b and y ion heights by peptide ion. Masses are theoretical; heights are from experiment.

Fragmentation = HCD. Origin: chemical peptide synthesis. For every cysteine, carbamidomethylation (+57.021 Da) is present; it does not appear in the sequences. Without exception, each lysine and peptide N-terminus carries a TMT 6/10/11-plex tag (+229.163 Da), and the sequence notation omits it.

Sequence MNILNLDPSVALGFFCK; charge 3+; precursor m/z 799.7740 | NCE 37
```text
- 1043.576 <999> b7
- 887.465 <709> y5
- 536.306 <529> y2
- 683.375 <470> y3
- 376.276 <450> y1
- 588.338 <370> b3
- 701.422 <360> b4
- 815.465 <350> b5
- 928.549 <290> b6
- 830.443 <270> y4
- 1071.586 <190> y7
- 1000.549 <170> y6
- 475.254 <150> b2
- 1227.661 <70> b9
- 361.211 <60> b1
- 342.191 <40> y3++
- 1170.654 <40> y8
- 1354.739 <30> y10
```

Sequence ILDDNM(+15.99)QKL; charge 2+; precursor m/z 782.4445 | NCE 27
```text
- 571.365 <999> b3
- 686.392 <819> b4
- 343.254 <749> b1
- 716.897 <709> b8++
- 878.497 <440> y5
- 456.338 <400> b2
- 993.524 <400> y6
- 1221.635 <280> y8
- 489.360 <180> y2
- 1108.551 <170> y7
- 800.435 <110> b5
- 617.418 <100> y3
- 764.454 <50> y4
- 947.471 <50> b6
- 1075.529 <40> b7
```

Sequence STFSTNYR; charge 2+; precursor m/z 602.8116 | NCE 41
```text
- 175.119 <999> y1
- 652.350 <410> b4
- 418.250 <390> b2
- 565.318 <370> b3
- 867.441 <260> b6
- 317.202 <230> b1
- 753.398 <230> b5
- 338.182 <160> y2
- 888.421 <140> y7
- 640.305 <120> y5
- 787.373 <120> y6
- 452.225 <70> y3
- 553.273 <70> y4
```